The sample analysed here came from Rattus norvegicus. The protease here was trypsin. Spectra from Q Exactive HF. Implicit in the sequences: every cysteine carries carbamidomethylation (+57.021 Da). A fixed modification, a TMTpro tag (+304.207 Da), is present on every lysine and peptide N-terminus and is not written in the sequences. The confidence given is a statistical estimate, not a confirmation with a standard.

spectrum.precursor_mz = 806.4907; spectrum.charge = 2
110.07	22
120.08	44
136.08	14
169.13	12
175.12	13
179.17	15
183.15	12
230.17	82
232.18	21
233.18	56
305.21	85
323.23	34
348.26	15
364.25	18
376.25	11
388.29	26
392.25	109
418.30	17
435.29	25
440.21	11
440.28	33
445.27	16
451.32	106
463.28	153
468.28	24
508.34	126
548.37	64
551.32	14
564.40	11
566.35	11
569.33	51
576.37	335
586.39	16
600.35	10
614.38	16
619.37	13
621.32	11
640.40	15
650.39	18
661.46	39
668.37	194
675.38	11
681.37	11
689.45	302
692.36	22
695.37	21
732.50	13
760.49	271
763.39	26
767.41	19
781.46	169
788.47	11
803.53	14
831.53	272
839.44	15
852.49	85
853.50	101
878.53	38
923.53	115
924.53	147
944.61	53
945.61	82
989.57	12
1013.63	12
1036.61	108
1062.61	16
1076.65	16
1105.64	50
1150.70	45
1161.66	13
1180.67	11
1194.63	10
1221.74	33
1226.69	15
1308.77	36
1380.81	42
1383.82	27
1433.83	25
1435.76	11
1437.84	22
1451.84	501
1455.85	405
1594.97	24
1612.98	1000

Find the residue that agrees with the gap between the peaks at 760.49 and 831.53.
A residue mass of 71.04, that of alanine (A), matches the observed gap of 71.04.

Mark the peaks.
576.37	b3
689.45	b4
831.53	b6
760.49	b5
668.37	y3
781.46	y4
463.28	b2
508.34	y2
923.53	y6
392.25	b1
1036.61	y7
451.32	y1
305.21	tag ion
852.49	y5
548.37	a3
944.61	b7
661.46	a4
435.29	a2
364.25	a1
445.27	b2-H2O
803.53	a6
1161.66	b9
732.50	a5

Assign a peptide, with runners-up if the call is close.
SALIAALCGK, 0.99

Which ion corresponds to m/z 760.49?
m/z 760.49, ion b5, the first 5 residues (SALIA), charge 1+.

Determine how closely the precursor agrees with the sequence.
The expected m/z is 806.4910, making the error -0.4 ppm.